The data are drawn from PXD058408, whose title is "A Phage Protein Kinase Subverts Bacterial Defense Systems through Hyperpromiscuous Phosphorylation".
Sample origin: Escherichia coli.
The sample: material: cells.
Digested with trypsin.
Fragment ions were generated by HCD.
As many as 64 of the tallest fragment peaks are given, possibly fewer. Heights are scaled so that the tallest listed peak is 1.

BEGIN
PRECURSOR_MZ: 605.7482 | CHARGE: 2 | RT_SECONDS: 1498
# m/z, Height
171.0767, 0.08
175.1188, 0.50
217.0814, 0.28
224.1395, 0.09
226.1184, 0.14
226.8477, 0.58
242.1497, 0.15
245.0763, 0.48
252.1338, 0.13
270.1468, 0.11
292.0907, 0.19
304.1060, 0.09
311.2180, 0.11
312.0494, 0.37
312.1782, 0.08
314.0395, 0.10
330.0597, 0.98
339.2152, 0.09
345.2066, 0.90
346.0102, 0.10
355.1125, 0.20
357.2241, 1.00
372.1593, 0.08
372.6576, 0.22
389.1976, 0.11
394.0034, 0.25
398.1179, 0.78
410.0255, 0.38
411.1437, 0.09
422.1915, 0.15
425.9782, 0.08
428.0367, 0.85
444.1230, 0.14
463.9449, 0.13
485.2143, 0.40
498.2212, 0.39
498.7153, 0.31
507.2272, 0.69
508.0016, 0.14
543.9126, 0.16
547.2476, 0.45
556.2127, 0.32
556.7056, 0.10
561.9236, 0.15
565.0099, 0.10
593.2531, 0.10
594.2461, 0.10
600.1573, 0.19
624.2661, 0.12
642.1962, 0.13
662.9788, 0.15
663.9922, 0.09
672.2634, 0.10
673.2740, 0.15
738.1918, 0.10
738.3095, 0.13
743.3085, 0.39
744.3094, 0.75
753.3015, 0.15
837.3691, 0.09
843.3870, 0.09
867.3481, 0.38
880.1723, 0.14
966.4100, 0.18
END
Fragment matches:
- 175.1188: y1 +R
- 753.3015: y4 +GC[+305.0682]I
- 867.3481: y5 +N
- 966.4100: y6 +V
- 245.0763: b2 +DE
- 217.0814: a2
ID: DEVNGC[+305.0682]IR, probability 40%
Precursor neutral mass: 1209.482 Da